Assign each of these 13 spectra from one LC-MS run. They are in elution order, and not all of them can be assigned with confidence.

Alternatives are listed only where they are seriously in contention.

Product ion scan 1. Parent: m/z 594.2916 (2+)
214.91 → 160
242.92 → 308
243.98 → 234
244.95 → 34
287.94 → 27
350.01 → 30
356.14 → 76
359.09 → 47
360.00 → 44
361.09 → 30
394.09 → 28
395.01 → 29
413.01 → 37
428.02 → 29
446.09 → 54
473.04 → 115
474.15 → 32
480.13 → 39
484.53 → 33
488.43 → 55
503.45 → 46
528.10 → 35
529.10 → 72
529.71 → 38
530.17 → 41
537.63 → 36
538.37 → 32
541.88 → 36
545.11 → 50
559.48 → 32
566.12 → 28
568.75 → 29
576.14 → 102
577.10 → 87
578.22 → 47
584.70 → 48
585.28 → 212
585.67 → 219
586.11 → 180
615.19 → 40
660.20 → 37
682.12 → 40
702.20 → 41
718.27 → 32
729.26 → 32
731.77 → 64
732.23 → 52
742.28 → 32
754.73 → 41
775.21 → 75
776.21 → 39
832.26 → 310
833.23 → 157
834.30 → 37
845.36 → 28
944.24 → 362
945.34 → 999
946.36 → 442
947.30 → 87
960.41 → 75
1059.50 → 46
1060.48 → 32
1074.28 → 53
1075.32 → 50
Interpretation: LELGDDVSDPK (0.50); alternatively IELGDDVSDPK (0.50)
These differ only by I and L, which have the same mass.
Peak identities (first sequence):
ion	m/z
y2	243.98
y3	359.09
y4	446.09
y5	545.11
y6	660.20
y7	775.21
y8	832.26
y9	945.34
y9^2	473.04
y10	1074.28
y10^2	537.63
b2	242.92
b3	356.14
b4	413.01
b7	742.28
b9	944.24
b4-H2O	395.01
a2	214.91
a6	615.19
p-H2O^2	585.28
y7 13C	776.21
y8 13C	833.23
y9 13C	946.36

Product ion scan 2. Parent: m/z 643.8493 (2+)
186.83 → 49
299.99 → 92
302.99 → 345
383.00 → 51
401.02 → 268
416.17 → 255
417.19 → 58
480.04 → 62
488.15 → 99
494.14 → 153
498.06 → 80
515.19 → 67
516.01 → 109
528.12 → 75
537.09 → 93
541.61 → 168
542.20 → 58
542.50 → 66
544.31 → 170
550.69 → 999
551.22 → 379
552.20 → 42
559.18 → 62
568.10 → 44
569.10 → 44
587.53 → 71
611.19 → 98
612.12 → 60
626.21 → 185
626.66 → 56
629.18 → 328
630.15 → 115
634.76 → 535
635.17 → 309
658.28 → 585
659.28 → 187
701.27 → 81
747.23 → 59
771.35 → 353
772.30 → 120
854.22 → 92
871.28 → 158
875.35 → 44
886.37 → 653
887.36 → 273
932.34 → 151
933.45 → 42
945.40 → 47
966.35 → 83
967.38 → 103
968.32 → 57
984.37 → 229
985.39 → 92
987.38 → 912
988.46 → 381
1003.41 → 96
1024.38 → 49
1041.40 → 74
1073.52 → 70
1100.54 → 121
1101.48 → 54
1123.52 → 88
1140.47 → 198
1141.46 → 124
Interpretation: GEITDLNQLGVK (0.99)
Formula: C55H95N15O20; Calculated monoisotopic mass: 1285.6878 Da; Cleavages seen: 10 of 11; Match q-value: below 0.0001
Peak identities:
ion	m/z
y3	302.99
y4	416.17
y5	544.31
y6	658.28
y7	771.35
y8	886.37
y9	987.38
y9^2	494.14
y10	1100.54
y10^2	550.69
b2	186.83
b3	299.99
b4	401.02
b5	516.01
b6	629.18
b8	871.28
b9	984.37
b10	1041.40
b11	1140.47
b4-H2O	383.00
b5-H2O	498.06
b6-H2O	611.19
b8-NH3	854.22
b9-H2O	966.35
b9-NH3	967.38
b10-NH3	1024.38
b11-NH3	1123.52
a5	488.15
p-H2O^2	634.76
y4 13C	417.19
b6 13C	630.15
y6 13C	659.28
y7 13C	772.30
y8 13C	887.36
b9-NH3 13C	968.32
b9 13C	985.39
y9 13C	988.46
y10 13C	1101.48
b11 13C	1141.46

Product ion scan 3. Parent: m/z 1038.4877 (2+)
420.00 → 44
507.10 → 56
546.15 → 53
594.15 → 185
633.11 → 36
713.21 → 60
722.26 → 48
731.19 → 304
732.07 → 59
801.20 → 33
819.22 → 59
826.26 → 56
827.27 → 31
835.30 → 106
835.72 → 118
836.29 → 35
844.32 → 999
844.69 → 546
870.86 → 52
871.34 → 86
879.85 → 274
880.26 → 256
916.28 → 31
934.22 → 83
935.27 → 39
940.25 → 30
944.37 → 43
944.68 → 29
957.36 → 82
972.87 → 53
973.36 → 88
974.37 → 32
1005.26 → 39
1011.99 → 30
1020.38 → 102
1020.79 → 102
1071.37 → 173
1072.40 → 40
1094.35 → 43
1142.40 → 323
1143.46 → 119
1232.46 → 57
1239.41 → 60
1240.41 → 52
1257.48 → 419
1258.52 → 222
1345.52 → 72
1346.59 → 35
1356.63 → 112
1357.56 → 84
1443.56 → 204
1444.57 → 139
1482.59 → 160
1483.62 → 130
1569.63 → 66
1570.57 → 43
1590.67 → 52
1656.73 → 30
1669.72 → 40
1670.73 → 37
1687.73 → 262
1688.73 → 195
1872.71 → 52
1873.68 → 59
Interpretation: MGEAPFSVDANLLHSSSEGK (0.99)
Formula: C88H138N24O32S; Calculated monoisotopic mass: 2074.9630 Da; Cleavages seen: 17 of 19; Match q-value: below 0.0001
Peak identities:
ion	m/z
y4	420.00
y5	507.10
y6	594.15
y7	731.19
y8	844.32
y9	957.36
y10	1071.37
y11	1142.40
y12	1257.48
y13	1356.63
y14	1443.56
y14^2	722.26
y15	1590.67
y16	1687.73
y16^2	844.69
y17^2	879.85
y18^2	944.37
y19^2	973.36
b6	633.11
b8	819.22
b9	934.22
b10	1005.26
b12	1232.46
b13	1345.52
b14	1482.59
b15	1569.63
b16	1656.73
b18	1872.71
y8-H2O	826.26
y12-H2O	1239.41
y16-H2O	1669.72
y16-H2O^2	835.30
y17-H2O^2	870.86
b8-H2O	801.20
b9-H2O	916.28
y7 13C	732.07
b9 13C	935.27
y10 13C	1072.40
y11 13C	1143.46
y12 13C	1258.52
b13 13C	1346.59
y13 13C	1357.56
y14 13C	1444.57
b14 13C	1483.62
b15 13C	1570.57
y16 13C	1688.73
b18 13C	1873.68

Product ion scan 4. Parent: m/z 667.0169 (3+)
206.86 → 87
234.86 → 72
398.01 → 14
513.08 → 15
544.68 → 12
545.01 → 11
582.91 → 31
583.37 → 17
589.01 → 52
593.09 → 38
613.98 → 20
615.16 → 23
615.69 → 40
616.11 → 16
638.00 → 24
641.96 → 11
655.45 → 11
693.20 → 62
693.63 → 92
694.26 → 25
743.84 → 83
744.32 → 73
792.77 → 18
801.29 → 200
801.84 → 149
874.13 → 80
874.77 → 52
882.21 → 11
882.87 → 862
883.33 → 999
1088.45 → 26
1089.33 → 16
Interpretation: SFYDTGVSLVTDKPVSGVK (0.90)
Formula: C90H143N21O30; Calculated monoisotopic mass: 1998.0310 Da; Cleavages seen: 5 of 18; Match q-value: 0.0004
Peak identities:
ion	m/z
y12^2	615.69
y14^2	693.63
y15^2	743.84
y16^2	801.29
y17^2	883.33
y17^3	589.01
y17-H2O^2	874.13

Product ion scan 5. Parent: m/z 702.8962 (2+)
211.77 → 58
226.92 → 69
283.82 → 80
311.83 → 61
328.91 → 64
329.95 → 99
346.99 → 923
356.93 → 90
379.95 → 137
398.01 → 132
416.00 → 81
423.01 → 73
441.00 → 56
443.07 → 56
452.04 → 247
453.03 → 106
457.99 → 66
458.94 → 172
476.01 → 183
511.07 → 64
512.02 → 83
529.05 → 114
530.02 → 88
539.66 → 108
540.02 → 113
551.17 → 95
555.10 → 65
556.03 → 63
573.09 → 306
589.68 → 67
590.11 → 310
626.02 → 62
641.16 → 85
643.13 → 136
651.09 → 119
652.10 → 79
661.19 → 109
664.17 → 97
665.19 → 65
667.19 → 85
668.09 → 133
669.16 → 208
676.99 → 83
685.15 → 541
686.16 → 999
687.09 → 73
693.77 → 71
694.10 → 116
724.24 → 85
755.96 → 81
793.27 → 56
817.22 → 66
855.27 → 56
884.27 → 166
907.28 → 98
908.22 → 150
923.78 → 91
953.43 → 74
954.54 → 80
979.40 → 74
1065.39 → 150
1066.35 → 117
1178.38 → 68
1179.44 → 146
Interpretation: LLLSANELVYNR (0.90)
Formula: C63H105N17O19; Calculated monoisotopic mass: 1403.7773 Da; Cleavages seen: 7 of 11; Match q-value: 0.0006
Peak identities:
ion	m/z
y3	452.04
y4	551.17
y5	664.17
y6	793.27
y7	907.28
y9	1065.39
y10^2	590.11
b9	953.43
b7-NH3	724.24
p-H2O^2	694.10
y9 13C	1066.35

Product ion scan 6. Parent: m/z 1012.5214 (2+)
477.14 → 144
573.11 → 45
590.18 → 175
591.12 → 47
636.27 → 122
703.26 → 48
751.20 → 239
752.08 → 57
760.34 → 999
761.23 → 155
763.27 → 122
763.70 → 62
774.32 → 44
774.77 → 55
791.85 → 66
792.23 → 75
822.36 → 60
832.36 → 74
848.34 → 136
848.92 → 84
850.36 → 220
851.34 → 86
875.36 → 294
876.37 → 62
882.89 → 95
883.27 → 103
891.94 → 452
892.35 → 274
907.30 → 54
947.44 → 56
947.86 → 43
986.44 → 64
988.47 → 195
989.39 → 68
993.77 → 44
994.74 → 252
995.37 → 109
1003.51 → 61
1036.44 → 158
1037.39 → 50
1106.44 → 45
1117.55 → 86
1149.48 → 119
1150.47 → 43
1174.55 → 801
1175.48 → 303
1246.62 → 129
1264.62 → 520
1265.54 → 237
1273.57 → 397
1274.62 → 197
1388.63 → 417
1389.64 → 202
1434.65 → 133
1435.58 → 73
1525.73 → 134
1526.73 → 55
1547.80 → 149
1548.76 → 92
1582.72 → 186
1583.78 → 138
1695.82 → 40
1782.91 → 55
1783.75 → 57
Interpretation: LQSLGHDVGEIDGILGSGTR (0.99)
Formula: C85H142N26O31; Calculated monoisotopic mass: 2023.0334 Da; Cleavages seen: 14 of 19; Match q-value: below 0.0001
Peak identities:
ion	m/z
y5	477.14
y6	590.18
y7	703.26
y8	760.34
y9	875.36
y10	988.47
y11	1117.55
y12	1174.55
y13	1273.57
y14	1388.63
y15	1525.73
y15^2	763.27
y16	1582.72
y16^2	791.85
y17	1695.82
y17^2	848.34
y18	1782.91
y18^2	891.94
b6	636.27
b7	751.20
b8	850.36
b9	907.30
b10	1036.44
b11	1149.48
b12	1264.62
b14	1434.65
b15	1547.80
b15^2	774.32
y18-H2O^2	882.89
b8-H2O	832.36
b12-H2O	1246.62
a8	822.36
p-H2O^2	1003.51
y6 13C	591.12
b7 13C	752.08
y8 13C	761.23
b8 13C	851.34
y9 13C	876.37
y10 13C	989.39
b10 13C	1037.39
b11 13C	1150.47
y12 13C	1175.48
b12 13C	1265.54
y13 13C	1274.62
y14 13C	1389.64
b14 13C	1435.58
y15 13C	1526.73
b15 13C	1548.76
y16 13C	1583.78
y18 13C	1783.75

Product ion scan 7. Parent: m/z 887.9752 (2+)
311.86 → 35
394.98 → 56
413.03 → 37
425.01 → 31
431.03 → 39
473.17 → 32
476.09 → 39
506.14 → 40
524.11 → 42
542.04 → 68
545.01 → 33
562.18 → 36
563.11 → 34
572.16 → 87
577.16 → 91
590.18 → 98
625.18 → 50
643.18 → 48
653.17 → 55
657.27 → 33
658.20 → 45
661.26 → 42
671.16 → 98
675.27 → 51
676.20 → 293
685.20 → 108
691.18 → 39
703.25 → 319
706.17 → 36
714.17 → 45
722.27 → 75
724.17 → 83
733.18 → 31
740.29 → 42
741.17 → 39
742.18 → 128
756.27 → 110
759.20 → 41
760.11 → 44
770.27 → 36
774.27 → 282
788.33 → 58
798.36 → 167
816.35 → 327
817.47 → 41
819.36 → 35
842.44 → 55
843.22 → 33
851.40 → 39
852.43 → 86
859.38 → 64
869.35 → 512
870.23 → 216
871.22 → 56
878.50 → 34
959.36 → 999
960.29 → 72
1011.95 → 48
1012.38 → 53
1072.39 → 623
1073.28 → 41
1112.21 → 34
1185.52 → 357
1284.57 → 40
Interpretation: LFTEVIIAPDVTEEAK (0.90)
Formula: C81H131N17O27; Calculated monoisotopic mass: 1773.9400 Da; Cleavages seen: 7 of 15; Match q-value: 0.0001
Peak identities:
ion	m/z
y4	476.09
y5	577.16
y6	676.20
y9	959.36
y10	1072.39
y11	1185.52
y12	1284.57
b5	590.18
b6	703.25
b7	816.35
y6-H2O	658.20
y7-NH3	774.27
b4-H2O	473.17
b5-H2O	572.16
b6-H2O	685.20
b7-H2O	798.36
b8-H2O	869.35
a5	562.18
a6	675.27
a7	788.33
a8	859.38
b7 13C	817.47
b8-H2O 13C	870.23
y9 13C	960.29
y10 13C	1073.28

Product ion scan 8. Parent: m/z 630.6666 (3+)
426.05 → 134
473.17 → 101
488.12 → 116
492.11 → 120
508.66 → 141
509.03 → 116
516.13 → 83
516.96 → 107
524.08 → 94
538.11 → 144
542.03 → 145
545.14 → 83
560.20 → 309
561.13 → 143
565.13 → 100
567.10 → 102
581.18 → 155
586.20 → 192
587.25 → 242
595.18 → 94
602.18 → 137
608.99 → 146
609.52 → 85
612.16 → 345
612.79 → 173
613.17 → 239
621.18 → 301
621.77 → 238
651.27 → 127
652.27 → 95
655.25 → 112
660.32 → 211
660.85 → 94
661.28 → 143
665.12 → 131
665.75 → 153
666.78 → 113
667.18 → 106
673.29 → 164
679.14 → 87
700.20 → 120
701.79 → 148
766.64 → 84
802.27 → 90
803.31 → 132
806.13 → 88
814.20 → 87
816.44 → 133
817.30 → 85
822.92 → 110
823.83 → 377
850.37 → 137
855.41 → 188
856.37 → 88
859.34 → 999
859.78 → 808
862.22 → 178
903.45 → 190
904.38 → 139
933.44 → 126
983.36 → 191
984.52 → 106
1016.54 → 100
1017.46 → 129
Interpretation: TAADEVKLEEMLSGIGVK (0.99)
Formula: C81H140N20O29S; Calculated monoisotopic mass: 1888.9816 Da; Cleavages seen: 10 of 17; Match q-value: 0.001
Peak identities:
ion	m/z
y5	473.17
y6	560.20
y7	673.29
y9	933.44
y13^2	701.79
y14^2	766.64
y15^2	823.83
y16^2	859.34
b5	488.12
b6	587.25
b11^2	609.52
b12^2	665.75
b16^2	822.92
y6 13C	561.13

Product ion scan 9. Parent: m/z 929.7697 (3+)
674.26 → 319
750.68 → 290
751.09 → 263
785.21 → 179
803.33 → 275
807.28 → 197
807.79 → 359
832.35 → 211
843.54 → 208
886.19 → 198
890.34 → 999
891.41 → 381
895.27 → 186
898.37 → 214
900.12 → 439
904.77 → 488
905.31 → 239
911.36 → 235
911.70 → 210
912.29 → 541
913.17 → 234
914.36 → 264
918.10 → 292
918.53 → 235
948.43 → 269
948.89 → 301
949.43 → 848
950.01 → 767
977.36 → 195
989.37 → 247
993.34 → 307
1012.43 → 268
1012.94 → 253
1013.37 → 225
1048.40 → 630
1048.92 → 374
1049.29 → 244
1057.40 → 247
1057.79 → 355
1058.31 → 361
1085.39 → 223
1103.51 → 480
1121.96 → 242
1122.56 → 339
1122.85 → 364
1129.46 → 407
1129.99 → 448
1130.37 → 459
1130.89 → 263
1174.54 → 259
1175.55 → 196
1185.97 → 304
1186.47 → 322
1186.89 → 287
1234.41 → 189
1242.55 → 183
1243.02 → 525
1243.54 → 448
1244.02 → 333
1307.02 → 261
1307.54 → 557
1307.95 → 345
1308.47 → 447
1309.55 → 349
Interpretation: ASSENHQGDWAVFALANVSEEQLER (0.90)
Formula: C119H179N35O43; Calculated monoisotopic mass: 2786.2896 Da; Cleavages seen: 11 of 24; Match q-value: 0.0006
Peak identities:
ion	m/z
y5	674.26
y6	803.33
y7	890.34
y9	1103.51
y10	1174.54
b14^2	750.68
b15^2	807.79
b17^2	900.12
b18^2	949.43
b19^2	993.34
b20^2	1057.79
b21^2	1121.96
b22^2	1186.47
b23^2	1243.02
b24^2	1307.54
a9	898.37
y8 or y17^2	989.37
y7 13C	891.41
y10 13C	1175.55

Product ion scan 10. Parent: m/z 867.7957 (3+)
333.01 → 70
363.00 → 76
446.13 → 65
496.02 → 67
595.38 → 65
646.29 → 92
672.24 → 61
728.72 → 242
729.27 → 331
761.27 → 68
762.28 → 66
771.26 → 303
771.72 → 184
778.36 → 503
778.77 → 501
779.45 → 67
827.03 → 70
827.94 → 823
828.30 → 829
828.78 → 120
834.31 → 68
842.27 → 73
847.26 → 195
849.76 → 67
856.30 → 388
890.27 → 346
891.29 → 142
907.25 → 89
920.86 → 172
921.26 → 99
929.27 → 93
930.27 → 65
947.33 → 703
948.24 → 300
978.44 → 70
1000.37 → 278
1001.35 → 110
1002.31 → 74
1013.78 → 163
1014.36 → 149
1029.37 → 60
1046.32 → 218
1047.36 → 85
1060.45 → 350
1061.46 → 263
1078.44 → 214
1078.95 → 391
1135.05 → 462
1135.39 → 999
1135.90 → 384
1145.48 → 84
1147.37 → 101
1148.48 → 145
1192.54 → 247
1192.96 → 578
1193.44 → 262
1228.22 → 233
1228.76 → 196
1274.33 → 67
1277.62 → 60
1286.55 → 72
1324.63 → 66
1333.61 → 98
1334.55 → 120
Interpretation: NVVIDHGVIIPEGLVVGEDAELDAK (0.99)
Formula: C115H189N29O39; Calculated monoisotopic mass: 2600.3697 Da; Cleavages seen: 15 of 24; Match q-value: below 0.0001
Peak identities:
ion	m/z
y3	333.01
y4	446.13
y6	646.29
y7	761.27
y8	890.27
y9	947.33
y10	1046.32
y11	1145.48
y15^2	771.26
b8	834.31
b10	1060.45
b12	1286.55
b13^2	672.24
b14^2	729.27
b15^2	778.36
b17^2	856.30
b18^2	920.86
b19^2	978.44
b20^2	1013.78
b21^2	1078.95
b22^2	1135.39
b23^2	1192.96
b24^2	1228.22
y9-H2O	929.27
y10-NH3	1029.37
b17-H2O^2	847.26
y16^2 or b16^2	827.94
y8 13C	891.29
y9 13C	948.24
y10 13C	1047.36
b10 13C	1061.46

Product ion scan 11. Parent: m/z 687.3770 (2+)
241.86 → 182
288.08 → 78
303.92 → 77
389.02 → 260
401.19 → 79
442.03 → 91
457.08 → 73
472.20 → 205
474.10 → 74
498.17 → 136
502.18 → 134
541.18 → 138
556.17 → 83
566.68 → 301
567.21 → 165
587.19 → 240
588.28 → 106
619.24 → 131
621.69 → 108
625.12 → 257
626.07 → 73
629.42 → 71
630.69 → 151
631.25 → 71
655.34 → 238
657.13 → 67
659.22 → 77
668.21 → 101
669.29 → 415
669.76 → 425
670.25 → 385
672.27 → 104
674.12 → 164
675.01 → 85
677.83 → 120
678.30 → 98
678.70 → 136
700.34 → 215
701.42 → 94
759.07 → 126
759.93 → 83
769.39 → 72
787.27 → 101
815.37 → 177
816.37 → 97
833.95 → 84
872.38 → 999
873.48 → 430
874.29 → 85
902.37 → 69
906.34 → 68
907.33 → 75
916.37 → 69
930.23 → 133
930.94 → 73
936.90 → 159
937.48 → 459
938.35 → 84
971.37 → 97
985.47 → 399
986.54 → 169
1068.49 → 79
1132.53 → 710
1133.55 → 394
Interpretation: LQM[+15.9949]LGDIDALLR (0.99)
Formula: C59H104N16O19S; Calculated monoisotopic mass: 1372.7384 Da; Cleavages seen: 10 of 11; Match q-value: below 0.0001
Peak identities:
ion	m/z
y2	288.08
y3	401.19
y4	472.20
y5	587.19
y6	700.34
y7	815.37
y8	872.38
y9	985.47
y10	1132.53
y10^2	566.68
y11^2	630.69
b3	389.02
b4	502.18
b6	674.12
b7	787.27
b8	902.37
b5-H2O	541.18
b6-NH3	657.13
b7-H2O	769.39
b10-H2O	1068.49
a4	474.10
p-H2O^2	678.30
y5 13C	588.28
b6 13C	675.01
y6 13C	701.42
y7 13C	816.37
y8 13C	873.48
y9 13C	986.54
y10 13C	1133.55

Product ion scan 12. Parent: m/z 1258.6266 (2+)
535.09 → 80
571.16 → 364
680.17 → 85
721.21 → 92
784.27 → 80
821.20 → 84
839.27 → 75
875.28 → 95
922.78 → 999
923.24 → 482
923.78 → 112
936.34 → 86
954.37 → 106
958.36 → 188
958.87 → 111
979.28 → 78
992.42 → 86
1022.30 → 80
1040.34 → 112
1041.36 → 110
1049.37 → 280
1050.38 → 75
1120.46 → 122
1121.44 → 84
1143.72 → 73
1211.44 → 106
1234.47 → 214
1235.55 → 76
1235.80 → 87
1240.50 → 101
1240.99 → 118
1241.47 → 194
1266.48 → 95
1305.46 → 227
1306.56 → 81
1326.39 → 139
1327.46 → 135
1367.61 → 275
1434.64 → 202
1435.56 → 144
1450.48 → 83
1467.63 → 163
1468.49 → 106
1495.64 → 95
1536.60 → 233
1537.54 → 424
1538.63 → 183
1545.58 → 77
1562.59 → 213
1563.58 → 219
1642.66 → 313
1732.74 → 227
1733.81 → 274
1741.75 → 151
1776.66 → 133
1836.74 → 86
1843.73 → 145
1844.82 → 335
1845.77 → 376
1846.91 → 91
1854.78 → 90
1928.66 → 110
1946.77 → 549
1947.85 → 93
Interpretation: DPDLTELGIQEANAGGAALAEYGIK (0.90)
Formula: C109H174N28O40; Calculated monoisotopic mass: 2515.2442 Da; Cleavages seen: 10 of 24; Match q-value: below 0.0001
Peak identities:
ion	m/z
y6	680.17
y10	992.42
y11	1049.37
y12	1120.46
y13	1234.47
y14	1305.46
y15	1434.64
y16	1562.59
y18	1732.74
y19	1845.77
y19^2	923.24
b7	784.27
b9	954.37
b11	1211.44
b14	1467.63
b19	1836.74
y16-NH3	1545.58
b9-H2O	936.34
b14-NH3	1450.48
y11 13C	1050.38
y12 13C	1121.44
y13 13C	1235.55
y14 13C	1306.56
y15 13C	1435.56
b14 13C	1468.49
y18 13C	1733.81
y19 13C	1846.91

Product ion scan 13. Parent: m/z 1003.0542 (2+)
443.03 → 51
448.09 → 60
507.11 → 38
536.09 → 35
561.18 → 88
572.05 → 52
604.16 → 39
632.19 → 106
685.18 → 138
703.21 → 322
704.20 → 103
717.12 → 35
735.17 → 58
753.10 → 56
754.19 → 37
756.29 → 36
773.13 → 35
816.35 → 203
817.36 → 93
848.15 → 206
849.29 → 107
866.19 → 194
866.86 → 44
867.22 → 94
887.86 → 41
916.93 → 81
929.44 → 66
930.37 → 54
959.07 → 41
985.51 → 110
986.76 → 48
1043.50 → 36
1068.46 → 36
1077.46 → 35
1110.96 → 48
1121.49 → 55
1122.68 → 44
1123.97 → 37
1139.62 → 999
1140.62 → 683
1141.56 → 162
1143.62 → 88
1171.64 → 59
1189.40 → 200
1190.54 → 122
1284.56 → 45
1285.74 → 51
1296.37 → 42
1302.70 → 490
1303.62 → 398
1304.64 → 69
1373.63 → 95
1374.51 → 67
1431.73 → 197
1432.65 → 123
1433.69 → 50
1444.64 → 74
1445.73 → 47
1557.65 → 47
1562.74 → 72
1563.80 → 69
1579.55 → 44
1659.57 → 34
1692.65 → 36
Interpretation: VLTEMEYPLILAALTATR (0.99)
Formula: C91H153N21O27S; Calculated monoisotopic mass: 2004.0965 Da; Cleavages seen: 9 of 17; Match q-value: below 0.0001
Peak identities:
ion	m/z
y4	448.09
y5	561.18
y6	632.19
y8	816.35
y9	929.44
y11	1139.62
y12	1302.70
y13	1431.73
y14	1562.74
b4	443.03
b7	866.19
b10	1189.40
b12	1373.63
b13	1444.64
b14	1557.65
y11-H2O	1121.49
y16-H2O^2	887.86
b6-H2O	685.18
b7-H2O	848.15
b6 or y7	703.21
y8 13C	817.36
b7-H2O 13C	849.29
y11-H2O 13C	1122.68
y11 13C	1140.62
b10 13C	1190.54
y12 13C	1303.62
b12 13C	1374.51
y13 13C	1432.65
b13 13C	1445.73
y14 13C	1563.80

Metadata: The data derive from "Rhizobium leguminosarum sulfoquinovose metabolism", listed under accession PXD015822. Species: Rhizobium cf. leguminosarum. The study examines how Rhizobium leguminosarum metabolises sulfoquinovose by comparing whole-cell proteomes of cultures grown with and without sulfoquinovose. Five biological replicates per growth condition were analysed by label-free quantification. Whole-cell lysates in SDS buffer, acetone precipitation, urea/thiourea resuspension, TCEP reduction, chloroacetamide alkylation, overnight trypsin digestion, C18 StageTip cleanup; label-free DDA on LTQ Orbitrap Elite. Sample details: material: whole cell lysate; treatment: sulfoquinovose. Digestion of the proteins employed trypsin. Precursors were fragmented using CID; instrument: LTQ Orbitrap Elite. Fragment m/z values are accurate only to about 0.5.